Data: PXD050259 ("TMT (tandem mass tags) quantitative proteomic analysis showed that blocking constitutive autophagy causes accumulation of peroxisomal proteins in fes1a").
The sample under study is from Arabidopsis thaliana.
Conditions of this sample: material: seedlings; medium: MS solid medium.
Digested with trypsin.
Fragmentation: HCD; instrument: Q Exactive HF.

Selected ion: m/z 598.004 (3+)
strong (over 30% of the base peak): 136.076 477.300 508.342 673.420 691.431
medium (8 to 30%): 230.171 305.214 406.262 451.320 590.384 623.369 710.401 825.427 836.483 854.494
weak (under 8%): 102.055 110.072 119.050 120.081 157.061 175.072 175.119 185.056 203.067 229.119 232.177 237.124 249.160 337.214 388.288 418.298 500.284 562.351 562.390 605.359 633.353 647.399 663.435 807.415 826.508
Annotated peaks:
y1 +K[TMTpro]	451.32
y2 +G	508.34
y3 +D	623.37
y4 +S	710.40
y5 +D	825.43
b1 +[TMTpro]-T	406.26
b2 +A	477.30
b3 +L	590.38
b4 +T	691.43
b5 +Y	854.49
y3-H2O	605.36
y5-H2O	807.42
b4-H2O	673.42
b5-H2O	836.48
a3	562.39
a4	663.44
internal DS-CO	175.07
internal DS-H2O	185.06
internal DS	203.07
internal ID	229.12
Imm-Y	136.08
whole tag	305.21
Rank 1: [TMTpro]-TALTYIDSDGK[TMTpro] 60%; or [TMTpro]-TAITYIDSDGK[TMTpro] 35%
Precursor neutral mass: 1790.990 Da